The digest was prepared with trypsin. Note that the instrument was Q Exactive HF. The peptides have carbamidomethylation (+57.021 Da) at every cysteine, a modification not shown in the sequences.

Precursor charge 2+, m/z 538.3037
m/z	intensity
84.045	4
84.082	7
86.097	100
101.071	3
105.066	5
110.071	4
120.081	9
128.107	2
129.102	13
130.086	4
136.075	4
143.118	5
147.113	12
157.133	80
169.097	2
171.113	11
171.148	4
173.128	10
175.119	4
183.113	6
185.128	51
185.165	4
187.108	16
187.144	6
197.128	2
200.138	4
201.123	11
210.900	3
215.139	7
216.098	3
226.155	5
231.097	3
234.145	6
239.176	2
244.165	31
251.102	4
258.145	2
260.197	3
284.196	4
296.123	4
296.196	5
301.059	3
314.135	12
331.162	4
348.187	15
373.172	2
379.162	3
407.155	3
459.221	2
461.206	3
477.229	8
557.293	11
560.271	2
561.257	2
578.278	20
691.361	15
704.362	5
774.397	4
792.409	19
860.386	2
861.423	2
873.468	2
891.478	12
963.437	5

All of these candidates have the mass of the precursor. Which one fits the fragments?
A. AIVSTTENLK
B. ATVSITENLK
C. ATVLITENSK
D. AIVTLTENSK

Which one? D, AIVTLTENSK.

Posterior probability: 99%
Peak assignments:
ion	m/z
y1	147.113
y2	234.145
y3	348.187
y4	477.229
y5	578.278
y6	691.361
y7	792.409
y8	891.478
b2	185.128
b3	284.196
y1-18	129.102
y1-17	130.086
y3-17	331.162
y4-18	459.221
y5-18	560.271
y5-17	561.257
y7-18	774.397
y8-18	873.468
a2	157.133
int VT-28	173.128
int VT-18	183.113
int TL-28	187.144
int TL-18	197.128
int VT	201.123
int TL	215.139
int TE	231.097
immonium E-18	84.045
immonium K-17	84.082
immonium L/I	86.097